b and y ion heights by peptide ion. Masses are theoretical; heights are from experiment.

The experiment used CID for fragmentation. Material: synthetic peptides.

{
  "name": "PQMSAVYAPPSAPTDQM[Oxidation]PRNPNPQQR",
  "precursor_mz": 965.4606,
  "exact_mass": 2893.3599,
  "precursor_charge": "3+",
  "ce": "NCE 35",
  "mz_array": [357.159, 515.228, 614.297, 691.341, 748.855, 777.360, 847.905, 848.397, 926.940, 945.450, 975.466, 1023.992, 1059.511, 1141.043, 1184.047, 1190.577, 1226.095, 1269.611, 1335.132, 1381.675],
  "intensity_array": [3, 2, 5, 5, 2, 5, 3, 21, 4, 3, 2, 100, 26, 42, 4, 15, 4, 5, 14, 2],
  "ion": ["b3", "b5", "b6", "y11++", "y12++", "b7", "y14++", "b8", "y16++", "b9", "y17++", "y18++", "y19++", "y20++", "b22++", "y21++", "y22++", "y23++", "y24++", "y11"]
}

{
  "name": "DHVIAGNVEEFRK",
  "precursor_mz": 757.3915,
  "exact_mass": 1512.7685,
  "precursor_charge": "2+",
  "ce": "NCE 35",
  "mz_array": [253.093, 303.214, 352.162, 354.177, 450.282, 465.246, 525.272, 532.754, 536.283, 579.325, 581.814, 593.304, 606.288, 631.349, 684.339, 699.878, 707.347, 708.367, 806.416, 807.436, 921.479, 935.458, 978.500, 1049.537, 1064.501, 1162.621, 1211.569, 1261.690, 1367.670],
  "intensity_array": [23, 2, 46, 1, 10, 21, 1, 2, 20, 11, 4, 5, 2, 17, 19, 100, 4, 12, 8, 9, 10, 9, 41, 48, 7, 46, 3, 15, 2],
  "ion": ["b2", "y2", "b3", "b7++", "y3", "b4", "y9++", "b10++", "b5", "y4", "y10++", "b6", "b11++", "y11++", "b12++", "y12++", "b7", "y5", "b8", "y6", "y7", "b9", "y8", "y9", "b10", "y10", "b11", "y11", "b12"]
}

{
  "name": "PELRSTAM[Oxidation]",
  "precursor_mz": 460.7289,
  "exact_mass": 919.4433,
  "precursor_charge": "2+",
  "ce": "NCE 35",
  "mz_array": [166.053, 227.103, 237.090, 338.138, 340.187, 342.687, 378.206, 412.203, 425.170, 496.288, 581.271, 583.320, 684.367, 694.355, 755.405, 823.398],
  "intensity_array": [40, 41, 14, 2, 8, 7, 14, 2, 7, 13, 24, 5, 19, 100, 84, 30],
  "ion": ["y1", "b2", "y2", "y3", "b3", "b6++", "b7++", "y7++", "y4", "b4", "y5", "b5", "b6", "y6", "b7", "y7"]
}

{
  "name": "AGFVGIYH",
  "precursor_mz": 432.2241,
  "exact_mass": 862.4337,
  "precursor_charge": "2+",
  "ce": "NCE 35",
  "mz_array": [156.077, 276.134, 319.140, 368.195, 375.203, 396.706, 489.246, 545.308, 588.314, 708.372, 735.382, 792.404],
  "intensity_array": [3, 26, 8, 43, 39, 3, 100, 7, 37, 1, 7, 3],
  "ion": ["y1", "b3", "y2", "y6++", "b4", "y7++", "y4", "b6", "y5", "b7", "y6", "y7"]
}

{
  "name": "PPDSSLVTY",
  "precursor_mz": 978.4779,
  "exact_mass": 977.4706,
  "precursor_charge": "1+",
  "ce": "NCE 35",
  "mz_array": [310.140, 382.197, 397.172, 484.204, 597.288, 669.345, 696.356, 797.404, 881.425],
  "intensity_array": [12, 1, 18, 9, 31, 1, 78, 100, 5],
  "ion": ["b3", "y3", "b4", "b5", "b6", "y6", "b7", "b8", "y8"]
}

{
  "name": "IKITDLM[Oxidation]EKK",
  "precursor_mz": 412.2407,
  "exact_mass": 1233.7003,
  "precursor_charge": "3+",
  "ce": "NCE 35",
  "mz_array": [147.113, 242.186, 275.208, 276.147, 332.689, 355.270, 390.202, 404.250, 440.726, 456.318, 480.757, 497.268, 551.286, 561.315, 571.345, 779.397],
  "intensity_array": [2, 7, 7, 2, 43, 2, 3, 2, 10, 1, 4, 100, 3, 27, 15, 2],
  "ion": ["y1", "b2", "y2", "y4++", "y5++", "b3", "y6++", "y3", "y7++", "b4", "b8++", "y8++", "y4", "y9++", "b5", "y6"]
}

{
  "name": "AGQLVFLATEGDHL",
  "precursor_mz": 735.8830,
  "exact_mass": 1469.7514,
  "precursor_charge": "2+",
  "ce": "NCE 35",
  "mz_array": [257.124, 269.161, 370.208, 371.672, 384.188, 441.209, 469.277, 570.252, 616.345, 670.336, 671.299, 671.854, 700.364, 729.429, 742.337, 800.466, 855.421, 901.514, 1002.489, 1030.557, 1087.578, 1101.557, 1202.605, 1214.642],
  "intensity_array": [6, 3, 12, 1, 3, 27, 27, 18, 19, 21, 57, 12, 1, 1, 29, 30, 35, 13, 100, 9, 4, 27, 2, 8],
  "ion": ["b3", "y2", "b4", "y7++", "y3", "y4", "b5", "y5", "b6", "b13++", "y6", "y12++", "y13++", "b7", "y7", "b8", "y8", "b9", "y9", "b10", "b11", "y10", "b12", "y11"]
}

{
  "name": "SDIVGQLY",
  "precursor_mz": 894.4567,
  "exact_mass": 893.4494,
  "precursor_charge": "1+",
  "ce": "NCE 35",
  "mz_array": [295.165, 316.150, 415.219, 423.224, 472.240, 480.245, 579.314, 600.299, 692.398, 713.383],
  "intensity_array": [2, 3, 4, 3, 2, 6, 11, 25, 4, 100],
  "ion": ["y2", "b3", "b4", "y3", "b5", "y4", "y5", "b6", "y6", "b7"]
}

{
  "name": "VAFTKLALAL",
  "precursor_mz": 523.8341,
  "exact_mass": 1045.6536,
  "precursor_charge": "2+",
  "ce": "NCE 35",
  "mz_array": [171.113, 203.139, 316.223, 318.181, 387.260, 419.229, 422.768, 438.781, 458.287, 474.300, 500.344, 547.324, 628.439, 660.408, 729.487, 731.445, 844.529, 876.555, 915.566, 947.592],
  "intensity_array": [17, 18, 13, 6, 5, 9, 3, 42, 46, 2, 10, 6, 13, 7, 25, 32, 53, 100, 35, 6],
  "ion": ["b2", "y2", "y3", "b3", "y4", "b4", "b8++", "y8++", "b9++", "y9++", "y5", "b5", "y6", "b6", "y7", "b7", "b8", "y8", "b9", "y9"]
}

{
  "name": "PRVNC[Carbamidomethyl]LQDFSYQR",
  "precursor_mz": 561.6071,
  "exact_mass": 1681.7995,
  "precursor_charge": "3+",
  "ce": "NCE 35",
  "mz_array": [175.119, 233.624, 234.140, 254.161, 277.140, 303.178, 314.155, 350.674, 353.230, 370.697, 408.188, 434.727, 466.241, 467.272, 472.217, 492.240, 528.759, 553.273, 608.774, 609.290, 627.303, 690.822, 700.341, 715.330, 740.387, 754.851, 793.381, 815.368, 868.446, 943.427, 983.473, 1056.511],
  "intensity_array": [4, 7, 3, 7, 2, 11, 21, 12, 3, 33, 5, 55, 37, 16, 14, 74, 6, 96, 3, 21, 29, 6, 53, 3, 28, 11, 10, 100, 13, 47, 8, 2],
  "ion": ["y1", "y3++", "b4++", "b2", "y4++", "y2", "b5++", "y5++", "b3", "b6++", "y6++", "b7++", "y3", "b4", "y7++", "b8++", "y8++", "y4", "y9++", "b10++", "b5", "b11++", "y5", "y11++", "b6", "b12++", "y12++", "y6", "b7", "y7", "b8", "y8"]
}